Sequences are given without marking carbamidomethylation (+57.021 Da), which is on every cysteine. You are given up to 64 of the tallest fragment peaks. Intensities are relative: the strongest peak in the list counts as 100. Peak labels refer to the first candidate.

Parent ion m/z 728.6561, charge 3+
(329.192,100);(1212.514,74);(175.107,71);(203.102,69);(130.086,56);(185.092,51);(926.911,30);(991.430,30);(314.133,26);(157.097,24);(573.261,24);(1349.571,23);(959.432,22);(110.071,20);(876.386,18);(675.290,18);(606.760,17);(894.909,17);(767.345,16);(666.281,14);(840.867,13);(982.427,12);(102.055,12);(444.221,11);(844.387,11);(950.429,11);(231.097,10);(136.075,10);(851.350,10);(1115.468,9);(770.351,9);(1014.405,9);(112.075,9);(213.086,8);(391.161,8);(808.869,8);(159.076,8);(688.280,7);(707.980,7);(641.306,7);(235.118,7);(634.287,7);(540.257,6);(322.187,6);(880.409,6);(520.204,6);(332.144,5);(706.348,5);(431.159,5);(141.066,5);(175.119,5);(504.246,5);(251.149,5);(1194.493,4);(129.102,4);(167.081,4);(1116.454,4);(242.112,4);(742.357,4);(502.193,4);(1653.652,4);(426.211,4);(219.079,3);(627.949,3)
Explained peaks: 175.119 y1 | 329.192 y3 | 444.221 y4 | 573.261 y5 | 851.350 y7 | 1014.405 y8 | 1115.468 y9 | 1212.514 y10 | 606.760 y10++ | 1349.571 y11 | 675.290 y11++ | 767.345 y13++ | 840.867 y14++ | 876.386 y15++ | 926.911 y16++ | 991.430 y17++ | 203.102 b2 | 332.144 b3 | 426.211 y4-H2O | 1194.493 y10-H2O | 666.281 y11-H2O++ | 808.869 y14-CH4SO++ | 844.387 y15-CH4SO++ | 894.909 y16-CH4SO++ | 959.432 y17-CH4SO++ | 982.427 y17-H2O++ | 185.092 b2-H2O | 314.133 b3-H2O | 175.107 a2 | 213.086 int. TE-H2O | 219.079 int. AM[Oxidation] | 231.097 int. TE | 235.118 int. HP | 251.149 int. IH | 322.187 int. AIH | 391.161 int. TAM[Oxidation]A | 102.055 Imm-E | 110.071 Imm-H | 136.075 Imm-Y
First choice: TTETAM[Oxidation]AIHPTYYDEN[Deamidated]GPR, probability 0.99
Calculated mass: 2182.9477 Da; Precursor error: -0.6 ppm; Share of listed intensity explained: 79%; Backbone bonds with an ion: 14 of 18; Precursor neutral mass: 2182.946 Da; Order taken from the database: A7-I8, Y13-D14, G17-P18

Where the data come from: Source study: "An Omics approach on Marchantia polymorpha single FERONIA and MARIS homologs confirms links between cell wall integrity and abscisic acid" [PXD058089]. Organism of origin: Marchantia polymorpha. Experimental condition: run type: fraction series; material: thallus with rhizoids; pooled conditions: Tak-1, Tak-2, Mpfer-1, Mpmri-1; extract: strong cation exchange fractionation; fraction: SCX fraction 6. The proteins underwent trypsin digestion. Spectra were acquired by HCD fragmentation; the instrument was Q Exactive Plus.